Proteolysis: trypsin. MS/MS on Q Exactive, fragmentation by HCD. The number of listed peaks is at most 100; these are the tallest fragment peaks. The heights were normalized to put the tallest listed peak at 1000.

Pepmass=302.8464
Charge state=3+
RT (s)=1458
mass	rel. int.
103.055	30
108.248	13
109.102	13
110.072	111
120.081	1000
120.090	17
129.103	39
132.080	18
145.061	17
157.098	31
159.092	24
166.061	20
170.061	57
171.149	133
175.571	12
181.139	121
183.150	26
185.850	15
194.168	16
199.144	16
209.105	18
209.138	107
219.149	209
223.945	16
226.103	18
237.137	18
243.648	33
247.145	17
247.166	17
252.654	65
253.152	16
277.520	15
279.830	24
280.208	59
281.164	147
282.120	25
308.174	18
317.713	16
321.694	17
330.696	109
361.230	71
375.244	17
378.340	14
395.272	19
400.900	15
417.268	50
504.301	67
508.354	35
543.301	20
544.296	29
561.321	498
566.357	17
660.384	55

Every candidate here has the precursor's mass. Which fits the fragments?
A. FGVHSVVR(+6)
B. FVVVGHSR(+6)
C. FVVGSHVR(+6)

(C)
Matched b and y ion counts: 2 for A, 6 for B and 11 for C.

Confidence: 0.99
Interpreted peaks:
120.081  imm F
561.321  y5
219.149  a2
281.164  y5 2+
171.149  internal VV-CO
181.139  y1
110.072  imm H
330.696  y6 2+
209.138  y3 2+
504.301  y4
252.654  y4 2+
280.208  y2
660.384  y6
417.268  y3
129.103  internal VG-CO
243.648  y4-H2O 2+
157.098  internal VG
544.296  y5-NH3
282.120  internal GSH
237.137  internal HV
145.061  internal GS
247.145  b2
321.694  y6-H2O 2+
199.144  internal VV